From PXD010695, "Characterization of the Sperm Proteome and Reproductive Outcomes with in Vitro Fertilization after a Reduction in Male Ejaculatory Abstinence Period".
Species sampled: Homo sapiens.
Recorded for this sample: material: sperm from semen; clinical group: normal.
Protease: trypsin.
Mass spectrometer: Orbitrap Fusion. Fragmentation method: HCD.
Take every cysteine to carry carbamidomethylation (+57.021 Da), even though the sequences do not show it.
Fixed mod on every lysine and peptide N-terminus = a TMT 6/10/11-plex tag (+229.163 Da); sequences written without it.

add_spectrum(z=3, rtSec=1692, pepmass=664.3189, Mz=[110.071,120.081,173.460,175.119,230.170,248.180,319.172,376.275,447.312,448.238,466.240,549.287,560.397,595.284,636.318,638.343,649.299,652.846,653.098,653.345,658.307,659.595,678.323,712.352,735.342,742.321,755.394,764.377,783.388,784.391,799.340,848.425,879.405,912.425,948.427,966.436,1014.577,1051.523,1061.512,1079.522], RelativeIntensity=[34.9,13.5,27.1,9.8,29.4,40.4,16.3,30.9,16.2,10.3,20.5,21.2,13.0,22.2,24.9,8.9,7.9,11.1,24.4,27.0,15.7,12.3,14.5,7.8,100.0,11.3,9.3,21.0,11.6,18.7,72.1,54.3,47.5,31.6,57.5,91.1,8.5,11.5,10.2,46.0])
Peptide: W(diox)TSQDSLLGM(ox)EFSGR
Certainty: strong
Mass error: +2.2 ppm
Share of listed intensity explained: 69%
Bonds covered: 13 of 14
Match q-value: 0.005
Protein: Fatty acid synthase (FASN, P49327)
Species: Homo sapiens
Neutral mass: 1989.935 Da
Stretches of unproven order: S13-G14
Labelled peaks: 175.119 is y1+ | 319.172 is y3+ | 466.240 is y4+ | 595.284 is y5+ | 742.321 is y6+ | 799.340 is y7+ | 912.425 is y8+ | 678.323 is y12++ | 448.238 is b1+ | 549.287 is b2+ | 636.318 is b3+ | 764.377 is b4+ | 879.405 is b5+ | 966.436 is b6+ | 1079.522 is b7+ | 735.342 is y7-CH4SO+ | 848.425 is y8-CH4SO+ | 948.427 is b6-H2O+ | 1061.512 is b7-H2O+ | 1051.523 is a7+ | 120.081 is immonium F | 230.170 is intact tag